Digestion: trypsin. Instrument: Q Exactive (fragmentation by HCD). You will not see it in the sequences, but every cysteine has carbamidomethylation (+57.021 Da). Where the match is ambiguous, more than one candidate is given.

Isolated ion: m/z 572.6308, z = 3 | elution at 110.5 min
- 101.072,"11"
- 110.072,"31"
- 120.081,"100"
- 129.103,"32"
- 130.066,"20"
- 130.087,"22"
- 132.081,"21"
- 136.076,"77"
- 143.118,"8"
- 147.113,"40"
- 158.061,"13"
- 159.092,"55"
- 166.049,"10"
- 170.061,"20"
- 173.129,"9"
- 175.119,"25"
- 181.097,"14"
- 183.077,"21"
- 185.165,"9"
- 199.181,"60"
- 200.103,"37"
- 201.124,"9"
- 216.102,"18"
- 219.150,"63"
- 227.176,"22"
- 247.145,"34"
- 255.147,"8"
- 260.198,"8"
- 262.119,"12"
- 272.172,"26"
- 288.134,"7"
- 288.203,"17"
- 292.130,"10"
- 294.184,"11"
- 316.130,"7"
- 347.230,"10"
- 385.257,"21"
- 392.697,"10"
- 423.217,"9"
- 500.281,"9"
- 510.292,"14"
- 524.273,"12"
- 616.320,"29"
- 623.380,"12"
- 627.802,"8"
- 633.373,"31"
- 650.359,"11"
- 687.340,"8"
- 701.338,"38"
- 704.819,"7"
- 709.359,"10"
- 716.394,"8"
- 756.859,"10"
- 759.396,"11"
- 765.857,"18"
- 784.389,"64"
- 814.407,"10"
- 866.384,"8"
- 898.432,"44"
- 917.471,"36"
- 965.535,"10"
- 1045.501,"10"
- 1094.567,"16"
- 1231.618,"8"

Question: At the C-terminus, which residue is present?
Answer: Lysine (K)

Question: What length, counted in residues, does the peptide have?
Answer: A total of 14 residues.

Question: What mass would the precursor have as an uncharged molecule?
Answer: In daltons, 1714.871, from (m/z − 1.00728) × 3.

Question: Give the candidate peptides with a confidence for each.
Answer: AQVWHEDVQLYTVK
ID confidence: secure
Alternatives: n/a

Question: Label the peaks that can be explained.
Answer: 136.076 (immonium Y) | 159.092 (immonium W) | 147.113 (y(1)) | 200.103 (b(2)) | 129.103 (y(1)-H2O) | 110.072 (immonium H) | 616.320 (y(10)^2) | 130.087 (y(1)-NH3) | 183.077 (b(2)-NH3) | 1094.567 (y(9)) | 510.292 (y(4)) | 623.380 (y(5)) | 101.072 (immonium Q) | 814.407 (y(13)-NH3^2) | 347.230 (y(3)) | 965.535 (y(8)) | 709.359 (y(11)^2) | 423.217 (internal VWH) | 866.384 (b(7))

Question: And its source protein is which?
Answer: Thimet oligopeptidase (THOP1, A0A8V1AES1, Gallus gallus), residues 384 to 397.